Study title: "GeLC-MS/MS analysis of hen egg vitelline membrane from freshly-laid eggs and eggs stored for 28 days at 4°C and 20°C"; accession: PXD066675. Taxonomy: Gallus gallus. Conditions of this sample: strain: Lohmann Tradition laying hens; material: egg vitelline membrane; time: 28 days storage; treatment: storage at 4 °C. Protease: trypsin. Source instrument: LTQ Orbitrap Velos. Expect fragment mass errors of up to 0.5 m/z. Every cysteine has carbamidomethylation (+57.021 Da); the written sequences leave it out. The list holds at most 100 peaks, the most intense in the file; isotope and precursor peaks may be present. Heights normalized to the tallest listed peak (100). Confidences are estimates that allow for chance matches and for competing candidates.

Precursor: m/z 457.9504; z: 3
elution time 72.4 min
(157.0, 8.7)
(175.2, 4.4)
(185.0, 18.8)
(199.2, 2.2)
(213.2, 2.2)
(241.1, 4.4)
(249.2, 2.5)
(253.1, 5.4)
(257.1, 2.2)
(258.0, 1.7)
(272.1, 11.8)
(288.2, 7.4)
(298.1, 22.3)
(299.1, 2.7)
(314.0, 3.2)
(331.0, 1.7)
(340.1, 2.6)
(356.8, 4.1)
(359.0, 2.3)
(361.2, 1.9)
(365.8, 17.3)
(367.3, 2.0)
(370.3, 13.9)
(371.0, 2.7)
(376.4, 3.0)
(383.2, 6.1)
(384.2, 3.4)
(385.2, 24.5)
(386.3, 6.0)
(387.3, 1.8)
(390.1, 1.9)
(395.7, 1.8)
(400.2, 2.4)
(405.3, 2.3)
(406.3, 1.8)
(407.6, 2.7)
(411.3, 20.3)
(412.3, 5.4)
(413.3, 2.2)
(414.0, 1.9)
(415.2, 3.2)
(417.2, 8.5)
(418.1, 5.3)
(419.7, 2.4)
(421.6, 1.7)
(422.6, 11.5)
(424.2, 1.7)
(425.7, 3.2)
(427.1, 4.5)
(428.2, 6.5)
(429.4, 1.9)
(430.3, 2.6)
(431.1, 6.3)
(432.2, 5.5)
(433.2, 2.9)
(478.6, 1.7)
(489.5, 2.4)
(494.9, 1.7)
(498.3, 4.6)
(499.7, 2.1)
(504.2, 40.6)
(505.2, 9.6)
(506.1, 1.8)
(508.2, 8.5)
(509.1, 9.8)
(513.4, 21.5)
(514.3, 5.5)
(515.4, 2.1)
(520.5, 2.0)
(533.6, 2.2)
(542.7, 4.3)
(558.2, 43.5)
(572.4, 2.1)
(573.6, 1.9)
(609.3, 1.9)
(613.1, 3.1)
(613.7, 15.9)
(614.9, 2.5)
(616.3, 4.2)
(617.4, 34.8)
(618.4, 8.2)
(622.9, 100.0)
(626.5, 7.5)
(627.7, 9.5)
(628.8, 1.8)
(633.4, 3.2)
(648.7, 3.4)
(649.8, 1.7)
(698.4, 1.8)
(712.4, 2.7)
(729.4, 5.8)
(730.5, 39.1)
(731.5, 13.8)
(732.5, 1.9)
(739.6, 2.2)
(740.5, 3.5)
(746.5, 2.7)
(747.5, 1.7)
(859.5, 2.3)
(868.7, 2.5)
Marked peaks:
272.1  y2
385.2  y3
513.4  y4
626.5  y5
370.3  y6++
508.2  y8++
558.2  y9++
504.2  b4
633.4  b5
746.5  b6
859.5  b7
430.3  b7++
157.0  y1-H2O
241.1  b2-NH3
340.1  b3-NH3
386.3  y3 13C
505.2  b4 13C
514.3  y4 13C
747.5  b6 13C
Potential peptides:
#1 KEVFELLKIPR, confident, 99%
Precursor mass error: +0.6 ppm; Intensity explained: 30%; Cleavages seen: 8 of 10; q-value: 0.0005; Observed mass: 1370.829 Da; Order not fixed by the main ion series: K1-E2, P10-R11